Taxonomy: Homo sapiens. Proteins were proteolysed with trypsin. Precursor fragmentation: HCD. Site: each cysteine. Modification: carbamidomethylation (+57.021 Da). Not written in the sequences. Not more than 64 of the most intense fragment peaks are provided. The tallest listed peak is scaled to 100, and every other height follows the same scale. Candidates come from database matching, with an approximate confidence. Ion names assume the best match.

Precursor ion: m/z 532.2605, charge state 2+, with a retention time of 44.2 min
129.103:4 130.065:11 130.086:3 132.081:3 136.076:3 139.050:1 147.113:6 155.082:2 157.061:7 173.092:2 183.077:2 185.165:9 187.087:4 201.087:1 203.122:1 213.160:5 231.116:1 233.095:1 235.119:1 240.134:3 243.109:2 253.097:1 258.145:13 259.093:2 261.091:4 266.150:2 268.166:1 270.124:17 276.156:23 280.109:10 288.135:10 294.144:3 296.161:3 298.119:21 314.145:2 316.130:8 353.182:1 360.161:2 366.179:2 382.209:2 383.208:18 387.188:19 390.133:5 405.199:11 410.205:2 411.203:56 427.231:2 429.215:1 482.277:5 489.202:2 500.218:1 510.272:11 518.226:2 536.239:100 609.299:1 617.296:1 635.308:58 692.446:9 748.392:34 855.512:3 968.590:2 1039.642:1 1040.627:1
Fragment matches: 536.239: y4 | 635.308: y5 | 411.203: b3-H2O | 748.392: y6 | 276.156: y2 | 298.119: b2-H2O | 387.188: y3-H2O | 258.145: y2-H2O | 510.272: b4-H2O | 405.199: y3 | 288.135: a2 | 185.165: int. LV-CO | 316.130: b2 | 147.113: y1 | 390.133: int. MEE | 213.160: int. LV | 129.103: y1-H2O | 261.091: int. ME | 130.086: y1-NH3 | 489.202: int. VMEE | 259.093: int. EE | 518.226: y4-H2O | 360.161: int. VME | 429.215: b3 | 233.095: int. ME-CO | 617.296: y5-H2O | 231.116: int. VM | 203.122: int. VM-CO
Best hit: EWLVMEEK (very strong)
Modifications: none
Elemental formula: C48H74N10O15S
Theoretical neutral mass: 1062.5056 Da
Protein: Muscle, skeletal receptor tyrosine-protein kinase (MUSK, O15146)
Organism: Homo sapiens
Measured neutral mass: 1062.506 Da